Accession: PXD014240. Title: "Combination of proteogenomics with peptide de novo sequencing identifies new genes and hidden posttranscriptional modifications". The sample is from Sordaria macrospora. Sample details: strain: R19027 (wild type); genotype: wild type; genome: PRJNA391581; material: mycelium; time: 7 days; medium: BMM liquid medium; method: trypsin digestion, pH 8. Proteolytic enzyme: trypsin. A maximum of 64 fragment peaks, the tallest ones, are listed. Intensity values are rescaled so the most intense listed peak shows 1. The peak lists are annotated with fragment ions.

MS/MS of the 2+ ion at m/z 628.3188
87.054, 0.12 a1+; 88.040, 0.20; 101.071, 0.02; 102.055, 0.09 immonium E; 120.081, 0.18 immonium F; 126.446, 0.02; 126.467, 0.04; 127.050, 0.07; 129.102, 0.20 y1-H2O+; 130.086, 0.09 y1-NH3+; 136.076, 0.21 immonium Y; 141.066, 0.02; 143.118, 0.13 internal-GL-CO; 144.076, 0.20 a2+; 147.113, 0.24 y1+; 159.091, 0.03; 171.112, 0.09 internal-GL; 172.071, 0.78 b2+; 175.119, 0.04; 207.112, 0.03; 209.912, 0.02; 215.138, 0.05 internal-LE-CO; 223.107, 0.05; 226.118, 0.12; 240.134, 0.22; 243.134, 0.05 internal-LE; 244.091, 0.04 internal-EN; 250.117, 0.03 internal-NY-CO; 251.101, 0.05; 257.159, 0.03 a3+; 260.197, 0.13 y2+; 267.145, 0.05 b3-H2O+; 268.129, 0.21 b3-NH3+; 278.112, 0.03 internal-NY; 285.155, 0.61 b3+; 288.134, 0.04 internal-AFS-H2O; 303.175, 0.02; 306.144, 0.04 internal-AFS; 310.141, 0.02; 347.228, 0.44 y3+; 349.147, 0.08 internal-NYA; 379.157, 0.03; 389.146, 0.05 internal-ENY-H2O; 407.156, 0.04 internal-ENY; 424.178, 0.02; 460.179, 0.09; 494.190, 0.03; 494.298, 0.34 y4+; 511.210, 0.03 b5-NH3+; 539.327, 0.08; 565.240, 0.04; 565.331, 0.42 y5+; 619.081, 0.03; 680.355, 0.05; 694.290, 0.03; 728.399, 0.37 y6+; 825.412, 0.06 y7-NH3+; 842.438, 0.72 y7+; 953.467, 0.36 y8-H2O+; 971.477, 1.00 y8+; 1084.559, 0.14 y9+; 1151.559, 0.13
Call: NGLENYAFSLK
Confidence: confident
Mods: none | Molecular formula: C57H86N14O18 | Calculated mass: 1254.6245 Da | Bonds covered: 9 of 10 | From protein: Endoplasmic reticulum chaperone BiP (SMACR_06157, A0A8S8ZYZ2) | Protein positions: 573-583 | Organism: Sordaria macrospora